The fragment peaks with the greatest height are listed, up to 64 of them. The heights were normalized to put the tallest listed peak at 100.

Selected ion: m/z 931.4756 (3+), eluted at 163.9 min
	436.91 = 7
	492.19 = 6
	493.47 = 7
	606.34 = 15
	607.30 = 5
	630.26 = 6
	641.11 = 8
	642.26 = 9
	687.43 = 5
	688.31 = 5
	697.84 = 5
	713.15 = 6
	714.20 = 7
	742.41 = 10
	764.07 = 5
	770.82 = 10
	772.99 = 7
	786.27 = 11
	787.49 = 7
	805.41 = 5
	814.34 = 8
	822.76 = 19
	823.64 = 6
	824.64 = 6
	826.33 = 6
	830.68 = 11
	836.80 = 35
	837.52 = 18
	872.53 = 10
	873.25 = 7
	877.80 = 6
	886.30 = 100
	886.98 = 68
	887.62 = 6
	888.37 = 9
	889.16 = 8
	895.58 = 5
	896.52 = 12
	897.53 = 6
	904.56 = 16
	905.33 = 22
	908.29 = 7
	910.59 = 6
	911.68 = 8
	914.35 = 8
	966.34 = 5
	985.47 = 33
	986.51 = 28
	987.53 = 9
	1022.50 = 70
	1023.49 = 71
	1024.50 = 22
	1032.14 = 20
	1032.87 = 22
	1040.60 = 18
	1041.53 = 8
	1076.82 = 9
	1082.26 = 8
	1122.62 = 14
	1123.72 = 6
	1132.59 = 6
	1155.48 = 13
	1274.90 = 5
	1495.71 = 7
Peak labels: [(886.30, "b13++"), (1022.50, "y10"), (836.80, "b12++"), (985.47, "b6"), (1040.60, "b16++"), (904.56, "y17++"), (606.34, "b3"), (872.53, "b5"), (770.82, "b11-H2O++"), (642.26, "y6"), (436.91, "b5++"), (493.47, "b6++"), (826.33, "y8"), (713.15, "y7"), (895.58, "y17-H2O++"), (607.30, "b3 13C")]
What it could be: {"[TMT6plex]-FNDEHIPESPYLVPVIAPSD[Dehydrated]DAR": "15%", "[TMT6plex]-FNDEHIPESPYLVPVIAPSDD[Dehydrated]AR": "15%", "[TMT6plex]-FNDEHIPESPYLVPVIAPS[Dehydrated]DDAR": "10%", "anything else": "60%"}

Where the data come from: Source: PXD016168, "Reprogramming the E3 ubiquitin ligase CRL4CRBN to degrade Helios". This one is from Homo sapiens. Conditions of this sample: run type: fraction series; strain: Jurkat; material: cells; health: T-cell acute lymphoblastic leukemia cell line; time: 4 hours; tmt channels: vehicle (DMSO) x3, ALV1 1 µM, ALV2 1 µM; fraction: 2. The protease here was trypsin. Instrument: Orbitrap Fusion Lumos (fragmentation by CID). Fragment masses are of low resolution, good to about 0.5 m/z.